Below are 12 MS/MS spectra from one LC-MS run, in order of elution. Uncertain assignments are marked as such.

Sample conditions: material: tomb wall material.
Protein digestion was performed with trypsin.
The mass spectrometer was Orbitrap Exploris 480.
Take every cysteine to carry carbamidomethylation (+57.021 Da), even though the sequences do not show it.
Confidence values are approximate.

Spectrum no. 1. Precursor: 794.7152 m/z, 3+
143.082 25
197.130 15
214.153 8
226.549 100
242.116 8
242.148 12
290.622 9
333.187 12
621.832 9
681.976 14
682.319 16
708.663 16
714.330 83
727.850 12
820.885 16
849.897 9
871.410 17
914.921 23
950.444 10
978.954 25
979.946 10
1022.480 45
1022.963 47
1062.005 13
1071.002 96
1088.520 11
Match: AAVPSGASTGEHEAVELRDGDSAR, 90%
Theoretical neutral mass: 2381.1207 Da; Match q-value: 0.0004
Fragment annotation: 143.08 is b2; 197.13 is int VP; 214.15 is a3; 242.12 is int PSG; 242.15 is b3; 333.19 is y3; 714.33 is y21^3; 727.85 is y13^2; 820.89 is y15^2; 871.41 is y16^2; 914.92 is y17^2; 950.44 is y18^2; 978.95 is y19^2; 1022.48 is y20^2; 1062.01 is y21-H2O^2; 1071.00 is y21^2

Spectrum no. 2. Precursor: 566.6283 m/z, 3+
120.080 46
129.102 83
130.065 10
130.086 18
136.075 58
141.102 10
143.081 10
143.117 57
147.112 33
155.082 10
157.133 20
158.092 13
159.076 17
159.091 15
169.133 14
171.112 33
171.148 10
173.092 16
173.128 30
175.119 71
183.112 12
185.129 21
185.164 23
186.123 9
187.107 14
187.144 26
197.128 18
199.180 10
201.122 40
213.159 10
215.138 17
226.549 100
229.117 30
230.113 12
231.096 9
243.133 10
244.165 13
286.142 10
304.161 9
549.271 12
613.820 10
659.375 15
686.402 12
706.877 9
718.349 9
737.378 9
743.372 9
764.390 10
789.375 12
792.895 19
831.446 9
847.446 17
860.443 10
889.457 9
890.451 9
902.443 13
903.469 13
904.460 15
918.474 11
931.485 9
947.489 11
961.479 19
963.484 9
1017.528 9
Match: LGDSVTTDHISPAGSIK, 90%
Theoretical neutral mass: 1696.8632 Da; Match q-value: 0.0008
Fragment annotation: 129.10 is y1-H2O; 130.09 is y1-NH3; 143.12 is a2; 147.11 is y1; 171.11 is b2; 286.14 is b3; 613.82 is y12^2; 659.38 is y7; 706.88 is y14^2; 764.39 is y15^2; 789.38 is b8; 792.90 is y16^2

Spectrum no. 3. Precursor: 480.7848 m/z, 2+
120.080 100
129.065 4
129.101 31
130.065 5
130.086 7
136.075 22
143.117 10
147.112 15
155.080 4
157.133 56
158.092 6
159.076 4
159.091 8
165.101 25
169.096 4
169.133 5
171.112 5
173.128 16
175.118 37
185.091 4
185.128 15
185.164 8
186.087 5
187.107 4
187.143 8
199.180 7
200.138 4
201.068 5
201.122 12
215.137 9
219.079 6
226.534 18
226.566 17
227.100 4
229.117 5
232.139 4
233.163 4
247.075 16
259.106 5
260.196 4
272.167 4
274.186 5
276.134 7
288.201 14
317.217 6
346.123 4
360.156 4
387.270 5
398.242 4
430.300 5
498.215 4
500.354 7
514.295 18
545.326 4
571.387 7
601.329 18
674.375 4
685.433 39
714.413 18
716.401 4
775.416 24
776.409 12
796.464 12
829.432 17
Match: FQNALLVR, 65%; FQNALIVR, 30%
Leucine and isoleucine cannot be told apart here.
Fragment annotation under the best match: 120.08 is F immonium; 158.09 is y1-NH3; 175.12 is y1; 259.11 is b2-NH3; 274.19 is y2; 276.13 is b2; 387.27 is y3; 500.35 is y4; 571.39 is y5; 685.43 is y6; 796.46 is y7-NH3

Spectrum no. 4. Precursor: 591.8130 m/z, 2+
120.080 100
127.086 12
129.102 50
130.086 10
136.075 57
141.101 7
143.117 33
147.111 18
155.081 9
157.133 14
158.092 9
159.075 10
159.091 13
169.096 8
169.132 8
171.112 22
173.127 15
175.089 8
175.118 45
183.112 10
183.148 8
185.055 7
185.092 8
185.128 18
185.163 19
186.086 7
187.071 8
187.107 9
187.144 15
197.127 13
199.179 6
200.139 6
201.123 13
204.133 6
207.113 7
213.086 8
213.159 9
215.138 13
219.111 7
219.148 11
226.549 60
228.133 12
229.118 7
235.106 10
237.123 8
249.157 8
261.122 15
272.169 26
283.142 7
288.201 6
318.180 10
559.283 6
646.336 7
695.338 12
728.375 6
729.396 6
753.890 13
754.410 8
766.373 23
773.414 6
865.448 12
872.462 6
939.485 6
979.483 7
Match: VAFVAGYGDVGK, 99%
Theoretical neutral mass: 1181.6081 Da; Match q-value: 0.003
Fragment annotation: 120.08 is F immonium; 129.10 is y1-H2O; 130.09 is y1-NH3; 136.08 is Y immonium; 143.12 is a2; 147.11 is y1; 171.11 is b2; 187.11 is y2-NH3; 204.13 is y2; 228.13 is int VAG; 318.18 is b3; 695.34 is y7; 766.37 is y8; 865.45 is y9; 979.48 is b10

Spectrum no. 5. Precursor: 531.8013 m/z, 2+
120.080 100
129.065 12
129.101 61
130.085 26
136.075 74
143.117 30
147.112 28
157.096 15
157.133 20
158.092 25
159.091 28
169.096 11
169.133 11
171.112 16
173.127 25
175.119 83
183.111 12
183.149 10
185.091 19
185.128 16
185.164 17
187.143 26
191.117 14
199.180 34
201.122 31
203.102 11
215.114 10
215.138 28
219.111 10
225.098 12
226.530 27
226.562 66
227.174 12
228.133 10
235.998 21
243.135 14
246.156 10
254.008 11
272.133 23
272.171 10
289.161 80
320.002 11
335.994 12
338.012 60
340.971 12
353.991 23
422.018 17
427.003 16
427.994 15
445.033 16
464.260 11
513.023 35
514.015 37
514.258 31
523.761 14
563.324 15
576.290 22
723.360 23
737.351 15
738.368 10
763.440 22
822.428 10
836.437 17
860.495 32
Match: TTPSIVAFAR, 85%
Theoretical neutral mass: 1061.5869 Da; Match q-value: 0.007
Fragment annotation: 120.08 is F immonium; 158.09 is y1-NH3; 175.12 is y1; 185.09 is b2-H2O; 203.10 is b2; 246.16 is y2; 464.26 is y4; 563.32 is y5; 763.44 is y7; 860.50 is y8

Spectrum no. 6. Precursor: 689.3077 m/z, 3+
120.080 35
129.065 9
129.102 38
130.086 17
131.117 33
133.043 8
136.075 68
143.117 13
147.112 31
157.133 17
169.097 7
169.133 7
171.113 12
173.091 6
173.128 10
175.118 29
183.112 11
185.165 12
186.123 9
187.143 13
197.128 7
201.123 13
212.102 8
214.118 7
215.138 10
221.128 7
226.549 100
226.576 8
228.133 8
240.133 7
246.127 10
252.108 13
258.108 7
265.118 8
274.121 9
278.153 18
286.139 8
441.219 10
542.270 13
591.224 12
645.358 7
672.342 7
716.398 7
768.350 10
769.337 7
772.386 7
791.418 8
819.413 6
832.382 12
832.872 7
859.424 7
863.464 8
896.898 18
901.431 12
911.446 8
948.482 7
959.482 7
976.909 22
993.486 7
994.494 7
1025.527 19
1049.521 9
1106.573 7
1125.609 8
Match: LCEQAERYDEMVTYMK, 99%
Theoretical neutral mass: 2064.8955 Da; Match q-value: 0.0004
Fragment annotation: 129.10 is y1-H2O; 130.09 is y1-NH3; 133.04 is C(cam) immonium; 136.08 is Y immonium; 147.11 is y1; 246.13 is a2; 274.12 is b2; 278.15 is y2; 441.22 is y3; 542.27 is y4; 768.35 is y12^2; 772.39 is y6; 832.38 is y13^2; 896.90 is y14^2; 901.43 is y7; 976.91 is y15^2

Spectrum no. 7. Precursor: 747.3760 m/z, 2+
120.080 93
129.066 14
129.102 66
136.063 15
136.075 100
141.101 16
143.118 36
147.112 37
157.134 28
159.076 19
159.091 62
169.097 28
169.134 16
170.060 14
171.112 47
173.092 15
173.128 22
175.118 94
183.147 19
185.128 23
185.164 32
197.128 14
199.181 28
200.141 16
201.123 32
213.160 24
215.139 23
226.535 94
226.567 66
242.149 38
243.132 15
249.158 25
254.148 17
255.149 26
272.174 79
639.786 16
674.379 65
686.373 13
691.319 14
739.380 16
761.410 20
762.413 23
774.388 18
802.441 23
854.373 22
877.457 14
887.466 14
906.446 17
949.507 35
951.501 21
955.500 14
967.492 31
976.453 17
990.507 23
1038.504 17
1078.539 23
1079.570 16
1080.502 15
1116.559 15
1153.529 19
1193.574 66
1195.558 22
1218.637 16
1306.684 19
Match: VAAVDALYQDMAAR, 99%
Theoretical neutral mass: 1492.7344 Da; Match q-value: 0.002
Fragment annotation: 136.08 is Y immonium; 143.12 is a2; 171.11 is b2; 175.12 is y1; 242.15 is b3; 691.32 is y6; 854.37 is y7; 1038.50 is y9; 1153.53 is y10

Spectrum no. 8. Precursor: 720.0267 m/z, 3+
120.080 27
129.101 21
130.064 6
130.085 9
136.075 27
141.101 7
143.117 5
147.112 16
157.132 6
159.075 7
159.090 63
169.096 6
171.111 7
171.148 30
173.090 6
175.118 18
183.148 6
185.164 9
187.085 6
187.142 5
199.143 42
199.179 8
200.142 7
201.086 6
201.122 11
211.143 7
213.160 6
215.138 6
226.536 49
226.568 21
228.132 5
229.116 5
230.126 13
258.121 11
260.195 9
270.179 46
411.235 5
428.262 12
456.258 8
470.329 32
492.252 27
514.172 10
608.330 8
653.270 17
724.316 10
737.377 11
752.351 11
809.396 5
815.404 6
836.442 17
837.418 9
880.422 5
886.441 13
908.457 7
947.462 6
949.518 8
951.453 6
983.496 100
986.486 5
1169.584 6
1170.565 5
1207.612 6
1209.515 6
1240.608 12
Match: VHGMNNVQAEELVEFASGVK, 90%
Theoretical neutral mass: 2157.0525 Da; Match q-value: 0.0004
Fragment annotation: 120.08 is F immonium; 129.10 is y1-H2O; 130.09 is y1-NH3; 147.11 is y1; 608.33 is y6; 653.27 is b6; 737.38 is y7; 752.35 is b7; 836.44 is y8; 880.42 is b8; 949.52 is y9; 951.45 is b9; 1207.61 is y11; 1209.52 is b11

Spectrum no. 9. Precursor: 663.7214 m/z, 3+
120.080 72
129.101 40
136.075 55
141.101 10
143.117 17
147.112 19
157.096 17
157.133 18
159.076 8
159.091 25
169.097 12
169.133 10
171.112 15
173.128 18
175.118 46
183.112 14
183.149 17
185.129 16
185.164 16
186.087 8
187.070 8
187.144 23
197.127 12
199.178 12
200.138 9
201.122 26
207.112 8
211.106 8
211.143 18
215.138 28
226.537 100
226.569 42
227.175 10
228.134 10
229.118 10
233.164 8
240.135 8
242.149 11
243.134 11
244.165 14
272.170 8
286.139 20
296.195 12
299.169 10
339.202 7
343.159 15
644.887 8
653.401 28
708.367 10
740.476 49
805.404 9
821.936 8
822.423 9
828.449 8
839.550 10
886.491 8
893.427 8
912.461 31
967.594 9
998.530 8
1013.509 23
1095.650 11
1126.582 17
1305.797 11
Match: GDLGVELPLQQVPLVQKR, 90%
Theoretical neutral mass: 1988.1419 Da; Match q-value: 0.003
Fragment annotation: 175.12 is y1; 286.14 is b3; 343.16 is b4; 644.89 is y11-NH3^2; 653.40 is y11^2; 740.48 is y6; 839.55 is y7; 967.59 is y8; 1095.65 is y9; 1305.80 is y11

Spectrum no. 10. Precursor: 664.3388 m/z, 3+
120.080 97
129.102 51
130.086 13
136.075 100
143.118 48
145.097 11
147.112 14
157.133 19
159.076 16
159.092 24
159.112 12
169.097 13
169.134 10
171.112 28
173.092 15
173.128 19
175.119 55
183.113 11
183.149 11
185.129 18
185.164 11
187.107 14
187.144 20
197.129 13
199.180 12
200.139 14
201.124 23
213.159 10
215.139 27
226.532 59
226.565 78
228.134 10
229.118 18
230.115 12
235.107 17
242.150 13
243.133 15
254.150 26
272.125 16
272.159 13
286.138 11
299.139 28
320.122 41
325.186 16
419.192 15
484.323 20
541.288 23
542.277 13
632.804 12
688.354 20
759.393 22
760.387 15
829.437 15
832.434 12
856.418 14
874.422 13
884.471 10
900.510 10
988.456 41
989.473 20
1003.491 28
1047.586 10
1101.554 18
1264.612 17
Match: GLTALGDVYINDAFGTAHR, 99%
Theoretical neutral mass: 1989.9908 Da; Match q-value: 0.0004
Fragment annotation: 120.08 is F immonium; 136.08 is Y immonium; 143.12 is a2; 171.11 is b2; 175.12 is y1; 230.12 is int GTA; 242.15 is int ALG; 254.15 is b3-H2O; 272.13 is int GDV; 272.16 is b3; 286.14 is int LGD; 325.19 is b4-H2O; 541.29 is y5; 542.28 is y10-H2O^2; 632.80 is y11^2; 688.35 is y6; 759.39 is y7; 856.42 is y8-H2O; 874.42 is y8; 988.46 is y9; 1101.55 is y10; 1264.61 is y11

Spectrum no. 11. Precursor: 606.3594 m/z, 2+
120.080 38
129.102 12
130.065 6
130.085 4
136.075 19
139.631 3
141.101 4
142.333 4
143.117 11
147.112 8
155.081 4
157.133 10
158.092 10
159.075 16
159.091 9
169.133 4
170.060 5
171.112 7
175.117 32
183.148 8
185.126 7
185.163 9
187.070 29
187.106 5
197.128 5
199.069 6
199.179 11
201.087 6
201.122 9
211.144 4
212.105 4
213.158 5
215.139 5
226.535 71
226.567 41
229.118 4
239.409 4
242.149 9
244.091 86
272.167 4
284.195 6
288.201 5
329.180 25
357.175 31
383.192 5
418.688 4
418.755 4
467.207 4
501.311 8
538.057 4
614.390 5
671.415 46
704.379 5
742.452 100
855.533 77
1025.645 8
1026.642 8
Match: DAGLIAGLNVLR, 99%
Theoretical neutral mass: 1210.7034 Da; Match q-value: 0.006
Fragment annotation: 143.12 is int GL-CO; 157.13 is int IA-CO; 158.09 is y1-NH3; 159.08 is a2; 171.11 is int GL; 175.12 is y1; 185.13 is int IA; 185.16 is int VL-CO; 187.07 is b2; 213.16 is int VL; 242.15 is int AGL; 244.09 is b3; 284.20 is int GLI; 288.20 is y2; 329.18 is a4; 357.18 is b4; 501.31 is y4; 614.39 is y5; 671.42 is y6; 742.45 is y7; 855.53 is y8; 1025.65 is y10; 1026.64 is y10 isotope

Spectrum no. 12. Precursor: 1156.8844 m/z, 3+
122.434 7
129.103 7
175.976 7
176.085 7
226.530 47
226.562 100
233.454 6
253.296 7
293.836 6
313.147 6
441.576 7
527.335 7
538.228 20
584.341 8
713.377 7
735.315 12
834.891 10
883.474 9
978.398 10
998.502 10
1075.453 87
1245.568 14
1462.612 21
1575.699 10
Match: EAVGKVEGLDPNDIDDLLLGCGLPGGESGNNMGR, 90%
Theoretical neutral mass: 3467.6297 Da; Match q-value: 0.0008
Fragment annotation: 538.23 is y11^2; 584.34 is b6; 713.38 is b7; 735.32 is y7; 883.47 is b9; 978.40 is y10; 998.50 is b10; 1075.45 is y11; 1245.57 is y13; 1462.61 is y15; 1575.70 is y16